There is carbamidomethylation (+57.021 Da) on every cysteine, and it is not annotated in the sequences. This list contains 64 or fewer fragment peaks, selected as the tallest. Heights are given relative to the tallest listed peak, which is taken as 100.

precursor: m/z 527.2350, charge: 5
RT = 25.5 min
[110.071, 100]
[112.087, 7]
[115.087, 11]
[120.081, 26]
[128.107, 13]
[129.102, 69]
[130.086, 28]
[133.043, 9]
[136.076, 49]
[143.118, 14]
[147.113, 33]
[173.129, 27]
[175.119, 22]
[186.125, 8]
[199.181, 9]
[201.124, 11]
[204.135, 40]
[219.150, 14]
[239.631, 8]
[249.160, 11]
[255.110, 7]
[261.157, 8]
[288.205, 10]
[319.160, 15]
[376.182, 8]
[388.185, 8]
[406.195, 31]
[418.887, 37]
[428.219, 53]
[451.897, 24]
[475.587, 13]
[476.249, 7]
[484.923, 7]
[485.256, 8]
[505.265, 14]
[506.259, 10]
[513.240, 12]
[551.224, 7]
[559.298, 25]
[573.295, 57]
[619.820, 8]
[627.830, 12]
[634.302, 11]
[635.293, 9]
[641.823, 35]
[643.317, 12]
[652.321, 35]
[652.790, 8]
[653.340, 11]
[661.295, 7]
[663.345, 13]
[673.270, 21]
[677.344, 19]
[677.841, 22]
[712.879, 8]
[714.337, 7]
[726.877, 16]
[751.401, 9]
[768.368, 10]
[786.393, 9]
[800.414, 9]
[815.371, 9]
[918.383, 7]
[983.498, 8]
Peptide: VTSGVRPGCPGHCSSYGSICHN(deam)GGK
ID confidence: 90%
PTMs: deamidation on N22; Precursor error: +0.4 ppm; Intensity explained: 37%; Backbone bonds with an ion: 8 of 24; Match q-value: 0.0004; Source protein: Contactin associated protein family member 5 (CNTNAP5, G1TBW5); Position in protein: 920-944; Species: Oryctolagus cuniculus; Order not fixed by the main ion series: V1-T2, S3-P10, G11-I19
Labelled peaks: 110.071 (immonium H) | 112.087 (immonium R-NH3) | 129.102 (y1-H2O) | 130.086 (y1-NH3) | 133.043 (immonium C(cam)) | 136.076 (immonium Y) | 147.113 (y1) | 173.129 (a2) | 186.125 (y2-H2O) | 201.124 (b2) | 204.135 (y2) | 261.157 (y3) | 376.182 (y4) | 506.259 (b10^2) | 513.240 (y5) | 673.270 (y6)

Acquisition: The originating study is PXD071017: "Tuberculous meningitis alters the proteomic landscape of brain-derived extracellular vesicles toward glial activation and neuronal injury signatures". The sample under study is from Oryctolagus cuniculus. Brain-derived extracellular vesicles were isolated from young rabbits with tuberculous meningitis (Mycobacterium tuberculosis infection) and from age-matched uninfected controls. Label-free proteomics compared the EV protein content between infected and uninfected animals, with 5 animals per group. Conditions of this sample: material: brain-derived extracellular vesicles. The enzyme used for digestion was trypsin. Run on Orbitrap Exploris 240.